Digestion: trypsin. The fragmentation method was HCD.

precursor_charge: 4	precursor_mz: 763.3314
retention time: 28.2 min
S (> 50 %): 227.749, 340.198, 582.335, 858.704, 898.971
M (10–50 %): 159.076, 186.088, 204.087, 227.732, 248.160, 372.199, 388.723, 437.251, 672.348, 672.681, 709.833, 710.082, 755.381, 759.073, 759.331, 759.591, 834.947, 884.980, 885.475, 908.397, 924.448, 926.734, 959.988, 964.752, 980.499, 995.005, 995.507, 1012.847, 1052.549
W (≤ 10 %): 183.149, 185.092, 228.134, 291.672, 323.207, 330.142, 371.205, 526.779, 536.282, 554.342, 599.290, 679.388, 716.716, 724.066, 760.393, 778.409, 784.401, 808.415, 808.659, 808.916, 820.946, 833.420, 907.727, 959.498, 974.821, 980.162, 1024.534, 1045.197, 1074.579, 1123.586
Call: SANGFPYREEEEGAFGEHGSQGTYSDTK (0.60)
Neutral mass: 3049.296 Da
Matched peaks: 248.160 [y2]; 858.704 [y23 3+]; 907.727 [y24 3+]; 926.734 [y25 3+]; 964.752 [y26 3+]; 159.076 [b2]; 330.142 [b4]; 759.073 [p-NH3 4+]; 759.331 [p-NH3 4+ M+1]
Likely co-fragmented peptide: TNRPLPPPPSQRPTEQPPGVGQVQEAPSIGVNNSHK [z=5] - 371.205 [y3]; 372.199 [b3]; 582.335 [b5]; 599.290 [y5]; 679.388 [b6]; 755.381 [y7]; 1052.549 [y10]; 1123.586 [y11]